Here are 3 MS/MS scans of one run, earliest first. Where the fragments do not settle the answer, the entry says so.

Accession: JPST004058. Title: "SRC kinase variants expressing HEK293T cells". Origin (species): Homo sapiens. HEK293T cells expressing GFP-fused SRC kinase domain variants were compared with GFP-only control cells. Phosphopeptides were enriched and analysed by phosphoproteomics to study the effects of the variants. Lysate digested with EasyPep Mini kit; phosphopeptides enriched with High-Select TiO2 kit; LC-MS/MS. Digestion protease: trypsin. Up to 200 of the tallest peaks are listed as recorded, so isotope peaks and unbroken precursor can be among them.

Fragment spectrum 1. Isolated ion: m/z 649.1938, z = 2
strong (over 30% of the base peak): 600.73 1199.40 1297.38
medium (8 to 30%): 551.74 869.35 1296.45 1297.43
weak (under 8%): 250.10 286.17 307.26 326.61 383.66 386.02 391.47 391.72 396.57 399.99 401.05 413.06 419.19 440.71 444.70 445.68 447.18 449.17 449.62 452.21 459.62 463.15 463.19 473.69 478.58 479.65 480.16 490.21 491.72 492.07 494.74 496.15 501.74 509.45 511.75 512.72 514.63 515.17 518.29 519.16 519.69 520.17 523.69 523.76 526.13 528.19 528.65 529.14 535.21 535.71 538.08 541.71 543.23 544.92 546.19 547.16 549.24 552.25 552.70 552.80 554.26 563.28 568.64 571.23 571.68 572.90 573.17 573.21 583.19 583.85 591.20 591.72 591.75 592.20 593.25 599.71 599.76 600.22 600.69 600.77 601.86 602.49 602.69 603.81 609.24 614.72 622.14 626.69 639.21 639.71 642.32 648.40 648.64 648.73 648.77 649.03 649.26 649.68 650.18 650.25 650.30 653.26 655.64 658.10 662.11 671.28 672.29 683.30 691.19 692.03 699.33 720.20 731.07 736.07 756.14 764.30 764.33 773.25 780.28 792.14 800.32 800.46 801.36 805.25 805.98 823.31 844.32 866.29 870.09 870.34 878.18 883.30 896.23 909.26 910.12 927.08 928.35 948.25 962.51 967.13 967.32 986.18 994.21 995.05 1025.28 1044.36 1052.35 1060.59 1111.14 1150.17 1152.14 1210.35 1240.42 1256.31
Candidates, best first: {"S[+79.9663]YS[+79.9663]EHDDER": "about even", "SY[+79.9663]S[+79.9663]EHDDER": "less likely", "S[+79.9663]Y[+79.9663]SEHDDER": "less likely"}
Organism: Homo sapiens
Ion assignments (best match): 419.19 is y3, 529.14 is b4-H3PO4, 653.26 is y5-H2O, 671.28 is y5, 800.32 is y6, 869.35 is y7-H3PO4, 896.23 is b7-H3PO4, 967.32 is y7, 994.21 is b7, 1025.28 is b8-H3PO4, 1297.38 is parent

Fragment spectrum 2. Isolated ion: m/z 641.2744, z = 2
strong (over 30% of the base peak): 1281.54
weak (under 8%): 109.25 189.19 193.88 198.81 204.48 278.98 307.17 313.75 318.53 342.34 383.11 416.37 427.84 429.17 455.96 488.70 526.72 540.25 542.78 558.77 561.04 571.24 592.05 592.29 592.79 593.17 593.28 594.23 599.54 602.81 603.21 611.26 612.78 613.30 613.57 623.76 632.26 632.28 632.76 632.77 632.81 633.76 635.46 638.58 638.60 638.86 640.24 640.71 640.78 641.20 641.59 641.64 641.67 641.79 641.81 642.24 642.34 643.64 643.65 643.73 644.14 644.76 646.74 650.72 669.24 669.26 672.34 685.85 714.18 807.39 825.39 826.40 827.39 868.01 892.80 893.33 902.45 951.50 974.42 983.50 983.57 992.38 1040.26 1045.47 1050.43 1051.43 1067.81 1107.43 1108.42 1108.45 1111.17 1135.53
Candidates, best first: {"GRY[+79.9663]PDHSVDR": "about even"}
Ion assignments: 429.17 is a3, 592.29 is parent-H3PO4(2+), 613.30 is y5, 632.26 is parent-H2O(2+), 632.76 is parent-NH3(2+), 669.24 is b5, 807.39 is y7-H2O, 825.39 is y7, 893.33 is b7, 992.38 is b8, 1107.43 is b9, 1281.54 is parent

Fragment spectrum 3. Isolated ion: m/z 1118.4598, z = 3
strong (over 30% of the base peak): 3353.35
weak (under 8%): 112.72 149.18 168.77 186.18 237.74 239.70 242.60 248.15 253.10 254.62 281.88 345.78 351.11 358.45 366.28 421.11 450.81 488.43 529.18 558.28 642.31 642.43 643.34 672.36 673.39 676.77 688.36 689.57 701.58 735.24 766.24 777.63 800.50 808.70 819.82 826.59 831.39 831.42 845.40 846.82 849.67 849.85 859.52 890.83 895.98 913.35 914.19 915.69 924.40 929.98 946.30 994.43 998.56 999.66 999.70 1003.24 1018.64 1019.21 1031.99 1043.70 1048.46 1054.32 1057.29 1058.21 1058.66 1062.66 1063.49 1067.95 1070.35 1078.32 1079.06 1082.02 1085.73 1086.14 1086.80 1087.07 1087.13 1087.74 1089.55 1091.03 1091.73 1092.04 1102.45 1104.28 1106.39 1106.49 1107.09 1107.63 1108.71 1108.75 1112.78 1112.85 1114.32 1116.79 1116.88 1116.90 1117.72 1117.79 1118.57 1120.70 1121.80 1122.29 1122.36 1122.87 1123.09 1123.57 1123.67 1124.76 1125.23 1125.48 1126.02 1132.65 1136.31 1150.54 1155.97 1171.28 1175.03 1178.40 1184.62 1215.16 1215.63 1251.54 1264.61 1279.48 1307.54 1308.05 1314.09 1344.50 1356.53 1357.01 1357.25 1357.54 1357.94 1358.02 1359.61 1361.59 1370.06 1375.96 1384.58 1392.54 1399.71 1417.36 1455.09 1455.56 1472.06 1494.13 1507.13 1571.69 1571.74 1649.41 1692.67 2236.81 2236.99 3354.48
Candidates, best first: {"ITETGAVKPTGEC[+57.0215]SGEQS[+79.9663]PDTNY[+79.9663]EPPGEDK": "about even", "ITETGAVKPTGEC[+57.0215]SGEQS[+79.9663]PDT[+79.9663]NYEPPGEDK": "less likely", "ITETGAVKPTGEC[+57.0215]SGEQSPDT[+79.9663]NY[+79.9663]EPPGEDK": "less likely"}
Ion assignments (best match): 642.31 is y6, 672.36 is b7, 819.82 is y14-H3PO4(2+), 998.56 is b10, 1112.78 is parent-NH3(3+), 1178.40 is y20(2+), 1184.62 is b12, 1307.54 is b24-H3PO4(2+), 1308.05 is b24-H3PO4(2+)+i, 1344.50 is y11, 1356.53 is b24(2+), 1455.09 is y26(2+), 3353.35 is parent